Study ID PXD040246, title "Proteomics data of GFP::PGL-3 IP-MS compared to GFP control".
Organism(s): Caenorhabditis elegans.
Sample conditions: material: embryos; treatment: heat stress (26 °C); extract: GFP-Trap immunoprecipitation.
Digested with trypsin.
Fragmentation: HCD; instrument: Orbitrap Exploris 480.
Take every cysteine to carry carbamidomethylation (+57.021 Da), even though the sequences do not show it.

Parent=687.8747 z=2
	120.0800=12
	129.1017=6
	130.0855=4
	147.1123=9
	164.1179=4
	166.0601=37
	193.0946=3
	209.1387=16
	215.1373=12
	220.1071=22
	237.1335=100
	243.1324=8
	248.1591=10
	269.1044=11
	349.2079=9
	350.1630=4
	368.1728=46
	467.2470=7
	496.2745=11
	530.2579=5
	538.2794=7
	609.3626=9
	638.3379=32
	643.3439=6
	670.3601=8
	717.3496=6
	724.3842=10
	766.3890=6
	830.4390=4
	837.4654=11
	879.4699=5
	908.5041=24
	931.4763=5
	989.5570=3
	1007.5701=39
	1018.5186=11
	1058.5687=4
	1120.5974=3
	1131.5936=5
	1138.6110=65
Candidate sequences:
1. VHMVAIDIFTTK (confidence 0.99)
Modifications: none | Formula: C63H103N15O17S | Precursor mass error: -2.1 ppm | Bonds covered: 11 of 11 | Species: Caenorhabditis elegans | Order not fixed by the main ion series: none
Peaks accounted for: immonium F = 120.0800; y(1)-18 = 129.1017; y(1)-17 = 130.0855; y(1) = 147.1123; a(2) = 209.1387; b(2) = 237.1335; y(2) = 248.1591; int. HM = 269.1044; y(3) = 349.2079; b(3)-18 = 350.1630; b(3) = 368.1728; y(4) = 496.2745; b(5) = 538.2794; y(5) = 609.3626; y(11)^2 = 638.3379; y(6) = 724.3842; b(7) = 766.3890; y(7) = 837.4654; b(8) = 879.4699; y(8) = 908.5041; y(9)-18 = 989.5570; y(9) = 1007.5701; y(10)-18 = 1120.5974; y(10) = 1138.6110